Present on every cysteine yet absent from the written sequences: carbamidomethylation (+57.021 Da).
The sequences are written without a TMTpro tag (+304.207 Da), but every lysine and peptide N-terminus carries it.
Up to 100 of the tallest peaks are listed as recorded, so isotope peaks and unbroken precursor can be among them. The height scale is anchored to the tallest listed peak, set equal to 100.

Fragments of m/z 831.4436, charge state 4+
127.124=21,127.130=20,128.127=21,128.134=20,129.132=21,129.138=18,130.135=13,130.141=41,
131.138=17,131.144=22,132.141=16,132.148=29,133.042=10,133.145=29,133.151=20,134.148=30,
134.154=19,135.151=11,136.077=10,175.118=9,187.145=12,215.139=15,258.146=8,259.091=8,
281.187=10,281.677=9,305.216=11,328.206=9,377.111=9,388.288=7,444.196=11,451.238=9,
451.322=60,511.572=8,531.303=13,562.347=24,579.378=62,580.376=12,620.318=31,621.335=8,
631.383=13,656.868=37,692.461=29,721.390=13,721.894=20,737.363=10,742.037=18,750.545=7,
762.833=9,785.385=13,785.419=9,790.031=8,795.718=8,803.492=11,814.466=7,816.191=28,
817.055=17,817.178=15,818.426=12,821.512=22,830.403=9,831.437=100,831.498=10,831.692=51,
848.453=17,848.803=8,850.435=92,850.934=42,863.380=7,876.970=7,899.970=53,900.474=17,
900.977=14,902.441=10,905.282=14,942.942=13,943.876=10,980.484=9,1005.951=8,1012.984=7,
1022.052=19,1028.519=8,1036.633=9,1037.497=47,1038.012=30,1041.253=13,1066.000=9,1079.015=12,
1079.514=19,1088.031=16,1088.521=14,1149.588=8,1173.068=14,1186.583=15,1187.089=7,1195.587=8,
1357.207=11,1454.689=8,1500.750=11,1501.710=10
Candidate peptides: {"DEAPYKEEEVCDTLTIELQK": 0.99}
Molecular formula: C127[13C]21H239N27[15N]6O49S | Share of listed intensity explained: 69% | Backbone bonds with an ion: 12 of 19 | Protein's organism: Homo sapiens | Order taken from the database: D1-A3, P4-K6, C11-D12, L14-I16
Labelled peaks: 831.44 = prec^4; 850.44 = b9^2; 579.38 = y2; 451.32 = y1; 899.97 = b10^2; 831.69 = prec^4 M+1; 1037.50 = b12^2; 850.93 = b9^2 M+1; 130.14 = tag reporter; 656.87 = b6^2; 620.32 = b3; 134.15 = tag reporter; 692.46 = y3; 133.15 = tag reporter; 132.15 = tag reporter; 562.35 = y2-17; 131.14 = tag reporter; 821.51 = y4; 127.12 = tag reporter; 129.13 = tag reporter; 128.13 = tag reporter; 133.15 = tag reporter; 128.13 = tag reporter; 721.89 = b7^2 M+1; 127.13 = tag reporter; 1079.51 = b13-17^2; 134.15 = tag reporter; 129.14 = tag reporter; 131.14 = tag reporter; 900.47 = b10^2 M+1; 1088.03 = b13^2; 132.14 = tag reporter; 215.14 = int(TL); 1186.58 = b15-17^2; 900.98 = b10^2 M+2; 130.14 = tag reporter; 721.39 = b7^2; 580.38 = y2 M+1; 1079.02 = b13-18^2; 187.15 = int(TL-28); 305.22 = intact tag; 135.15 = tag reporter; 803.49 = y4-18; 133.04 = immonium C(cam); 136.08 = immonium Y; 281.68 = y2-17^2; 377.11 = int(CDT); 259.09 = int(EE); 1187.09 = b15-17^2 M+1; 876.97 = y12^2

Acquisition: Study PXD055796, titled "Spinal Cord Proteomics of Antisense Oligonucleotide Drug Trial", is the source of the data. Organism(s): Homo sapiens. Sample details: run type: fraction series; material: spinal cord tissue; extract: high-pH reversed-phase peptide fraction; fraction: 56. Peptides were generated by digestion with trypsin. Acquisition: HCD on Orbitrap Astral.